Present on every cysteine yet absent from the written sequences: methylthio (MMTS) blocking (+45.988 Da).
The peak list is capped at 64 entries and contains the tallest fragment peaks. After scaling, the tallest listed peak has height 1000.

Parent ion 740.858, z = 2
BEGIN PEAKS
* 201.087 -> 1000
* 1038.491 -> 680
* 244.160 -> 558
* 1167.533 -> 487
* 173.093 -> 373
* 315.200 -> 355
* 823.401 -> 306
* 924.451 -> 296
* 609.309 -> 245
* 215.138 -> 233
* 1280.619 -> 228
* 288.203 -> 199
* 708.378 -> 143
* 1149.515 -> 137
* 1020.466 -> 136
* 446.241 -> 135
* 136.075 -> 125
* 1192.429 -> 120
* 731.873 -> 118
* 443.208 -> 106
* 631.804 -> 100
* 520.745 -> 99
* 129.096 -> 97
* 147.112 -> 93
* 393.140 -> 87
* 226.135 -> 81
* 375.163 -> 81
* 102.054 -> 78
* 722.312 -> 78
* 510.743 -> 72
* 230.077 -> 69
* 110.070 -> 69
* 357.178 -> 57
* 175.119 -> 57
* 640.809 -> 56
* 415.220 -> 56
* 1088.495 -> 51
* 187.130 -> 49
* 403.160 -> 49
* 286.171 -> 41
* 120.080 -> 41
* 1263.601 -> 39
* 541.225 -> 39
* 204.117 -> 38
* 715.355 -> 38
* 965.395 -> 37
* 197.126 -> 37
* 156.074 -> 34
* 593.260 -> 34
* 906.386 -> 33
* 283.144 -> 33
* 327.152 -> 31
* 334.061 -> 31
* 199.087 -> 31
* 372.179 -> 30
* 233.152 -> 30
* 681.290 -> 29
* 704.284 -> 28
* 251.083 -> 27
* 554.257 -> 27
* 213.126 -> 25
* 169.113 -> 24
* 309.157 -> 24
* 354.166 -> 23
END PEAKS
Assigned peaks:
| m/z | ion |
|---|---|
| 102.054 | immonium E |
| 136.075 | immonium Y |
| 147.112 | y1 |
| 173.093 | a2 |
| 201.087 | b2 |
| 286.171 | a3 |
| 315.200 | y3 |
| 354.166 | int ELE-18 |
| 357.178 | int LEN |
| 372.179 | int ELE |
| 415.220 | a4 |
| 443.208 | b4 |
| 446.241 | y4 |
| 510.743 | y9-18^2+ |
| 609.309 | y5 |
| 631.804 | y11-18^2+ |
| 640.809 | y11^2+ |
| 708.378 | y6 |
| 823.401 | y7 |
| 924.451 | y8 |
| 1020.466 | y9-18 |
| 1038.491 | y9 |
| 1149.515 | y10-18 |
| 1167.533 | y10 |
| 1263.601 | y11-17 |
| 1280.619 | y11 |
First choice: AELENTDVYMAPK
Probability correct: 90%
Modified residues: none
Share of listed intensity explained: 66%
Backbone bonds with an ion: 10 of 12
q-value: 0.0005
Protein's organism: Heligmosomoides polygyrus
Measured neutral mass: 1479.701 Da
Residues whose order the peaks leave open: A1-E2, A11-P12

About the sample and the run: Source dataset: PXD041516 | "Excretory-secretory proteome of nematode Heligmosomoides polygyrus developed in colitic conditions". Species: Heligmosomoides polygyrus bakeri. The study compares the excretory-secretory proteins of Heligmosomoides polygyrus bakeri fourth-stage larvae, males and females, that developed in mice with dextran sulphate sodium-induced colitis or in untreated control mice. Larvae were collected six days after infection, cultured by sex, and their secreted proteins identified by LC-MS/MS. For digestion, trypsin was used. Spectra were acquired on LTQ Orbitrap Elite.